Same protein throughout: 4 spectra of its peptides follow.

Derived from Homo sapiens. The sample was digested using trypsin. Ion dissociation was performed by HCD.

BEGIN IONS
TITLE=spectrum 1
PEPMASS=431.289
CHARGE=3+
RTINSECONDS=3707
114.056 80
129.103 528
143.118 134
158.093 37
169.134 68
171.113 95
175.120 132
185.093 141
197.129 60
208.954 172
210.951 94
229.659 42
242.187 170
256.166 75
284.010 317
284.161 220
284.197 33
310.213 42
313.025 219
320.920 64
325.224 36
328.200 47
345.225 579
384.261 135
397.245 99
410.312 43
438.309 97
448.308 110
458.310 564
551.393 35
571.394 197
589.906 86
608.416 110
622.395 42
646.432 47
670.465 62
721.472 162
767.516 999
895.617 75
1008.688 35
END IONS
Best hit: (ac)-AAVLKPVLLGLR - 0.99
Matched peaks:
b1: 114.056
int(AV-CO): 143.118
y1-NH3: 158.093
int(PV-CO): 169.134
int(AV): 171.113
y1: 175.120
b2: 185.093
int(PV): 197.129
y4^2: 229.659
int(LK): 242.187
a3: 256.166
b3: 284.161
int(AVL): 284.197
int(PVL): 310.213
int(KPV): 325.224
y3-NH3: 328.200
y3: 345.225
y7^2: 384.261
b4: 397.245
int(VLKP): 438.309
y8^2: 448.308
y4: 458.310
y5: 571.394
y11^2: 589.906
b6: 622.395
prec^2: 646.432
y6: 670.465
y7: 767.516
y8: 895.617
y9: 1008.688

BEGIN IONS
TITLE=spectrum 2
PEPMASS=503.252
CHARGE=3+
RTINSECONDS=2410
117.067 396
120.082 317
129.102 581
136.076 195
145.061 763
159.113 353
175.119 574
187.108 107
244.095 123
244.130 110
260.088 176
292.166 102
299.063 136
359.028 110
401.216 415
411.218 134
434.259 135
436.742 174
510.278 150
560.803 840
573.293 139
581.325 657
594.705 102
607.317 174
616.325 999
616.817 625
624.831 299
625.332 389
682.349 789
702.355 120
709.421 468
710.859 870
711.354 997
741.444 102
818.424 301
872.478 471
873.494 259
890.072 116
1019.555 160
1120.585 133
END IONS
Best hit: SGDQTFYKFMKR - 0.99
Matched peaks:
a2: 117.067
imm(F): 120.082
imm(Y): 136.076
b2: 145.061
y1: 175.119
int(DQ): 244.095
b3: 260.088
int(YK): 292.166
y3: 434.259
y6^2: 436.742
y7^2: 510.278
y8^2: 560.803
y4: 581.325
y9-NH3^2: 616.325
y9^2: 624.831
y9^2 isotope: 625.332
y10^2: 682.349
y11-NH3^2: 702.355
y5: 709.421
y11^2: 710.859
y11^2 isotope: 711.354
y6: 872.478
y7: 1019.555
y8: 1120.585

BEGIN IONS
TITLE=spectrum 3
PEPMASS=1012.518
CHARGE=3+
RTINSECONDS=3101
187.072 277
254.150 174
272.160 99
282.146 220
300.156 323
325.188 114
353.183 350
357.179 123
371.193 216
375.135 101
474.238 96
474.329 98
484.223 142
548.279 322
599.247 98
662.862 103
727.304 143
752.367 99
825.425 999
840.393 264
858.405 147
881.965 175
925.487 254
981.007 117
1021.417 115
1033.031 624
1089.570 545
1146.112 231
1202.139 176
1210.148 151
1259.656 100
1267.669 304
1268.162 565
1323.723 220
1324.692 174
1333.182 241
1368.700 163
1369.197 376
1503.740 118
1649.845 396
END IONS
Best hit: EGIAMDQLLSQSLPNDGDEKYEKTIIK - 0.99
Matched peaks:
b2: 187.072
a3: 272.160
b3-H2O: 282.146
b3: 300.156
int(LPN): 325.188
b4-H2O: 353.183
int(DQL): 357.179
b4: 371.193
int(MDQ): 375.135
y4: 474.329
b5-H2O: 484.223
b6-H2O: 599.247
b7-H2O: 727.304
y14^2: 825.425
b8-H2O: 840.393
b8: 858.405
y15^2: 881.965
y16^2: 925.487
y17-NH3^2: 981.007
y18^2: 1033.031
y19^2: 1089.570
y20^2: 1146.112
y21^2: 1210.148
y22^2: 1267.669
y22^2 isotope: 1268.162
y11: 1323.723
y23^2: 1333.182
y24^2: 1368.700
y24^2 isotope: 1369.197
y14: 1649.845

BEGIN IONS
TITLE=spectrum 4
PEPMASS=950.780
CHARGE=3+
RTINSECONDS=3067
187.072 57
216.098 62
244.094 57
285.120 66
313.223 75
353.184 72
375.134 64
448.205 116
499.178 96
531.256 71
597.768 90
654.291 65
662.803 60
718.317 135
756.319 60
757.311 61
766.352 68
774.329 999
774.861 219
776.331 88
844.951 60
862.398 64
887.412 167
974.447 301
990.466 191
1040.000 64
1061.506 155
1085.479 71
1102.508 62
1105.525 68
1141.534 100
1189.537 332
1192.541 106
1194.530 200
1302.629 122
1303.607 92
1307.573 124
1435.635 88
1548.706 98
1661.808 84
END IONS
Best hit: DYQQREGIAMDQLLSQSLPNDGDEK - 0.99
Matched peaks:
int(EG): 187.072
int(SQ): 216.098
int(DQ): 244.094
int(MDQ): 375.134
y4: 448.205
int(PNDGD): 499.178
b9^2: 531.256
b11^2: 654.291
b12^2: 718.317
y7-H2O: 756.319
b13-NH3^2: 766.352
y7: 774.329
b13^2: 774.861
y8: 887.412
y9: 974.447
b8: 990.466
b9: 1061.506
y10-NH3: 1085.479
y10: 1102.508
y11: 1189.537
b10: 1192.541
y12: 1302.629
b11: 1307.573
b12: 1435.635
b13: 1548.706
b14: 1661.808

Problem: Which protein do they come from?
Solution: Programmed cell death protein 2-like (PDCD2L, Q9BRP1).

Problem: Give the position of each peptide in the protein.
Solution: AAVLKPVLLGLR (2-13), DYQQREGIAMDQLLSQSLPNDGDEK (213-237), EGIAMDQLLSQSLPNDGDEKYEKTIIK (218-244), SGDQTFYKFMKR (245-256).

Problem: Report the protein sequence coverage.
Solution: 56 of 358 residues, which is 16%.